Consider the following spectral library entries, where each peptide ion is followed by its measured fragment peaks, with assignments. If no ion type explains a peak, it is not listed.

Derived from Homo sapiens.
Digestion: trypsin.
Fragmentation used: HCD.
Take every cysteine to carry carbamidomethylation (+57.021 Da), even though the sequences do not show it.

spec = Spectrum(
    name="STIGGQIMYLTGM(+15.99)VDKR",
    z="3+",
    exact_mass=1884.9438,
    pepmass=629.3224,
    peaks={792.897: (100, "y14++"), 189.087: (68, "b2"), 161.092: (61, "a2"), 849.438: (57, "y15++"), 136.076: (48, "imm Y"), 822.407: (45, "y7"), 303.214: (40, "y2"), 761.401: (37, "y14-CH4SO++ isotope"), 243.109: (36, "int(GGQ)"), 1229.609: (35, "y10"), 1098.559: (35, "y9"), 760.895: (33, "y14-CH4SO++"), 284.161: (32, "b3-H2O"), 101.072: (29, "imm Q"), 721.367: (28, "y6"), 935.497: (26, "y8"), 356.194: (25, "int(IGGQ)"), 764.384: (23, "y13++"), 817.443: (21, "y15-CH4SO++"), 215.139: (20, "int(TI)"), 615.307: (19, "y10++"), 784.393: (17, "y14-NH3++"), 175.119: (16, "y1"), 171.076: (16, "b2-H2O"), 187.144: (15, "int(TI-CO)"), 143.118: (15, "int(IG-CO)"), 671.845: (15, "y11++"), 197.129: (9, "int(TI-H2O)"), 104.053: (9, "imm M"), 171.113: (8, "int(IG)")}
)
Match probability: 0.99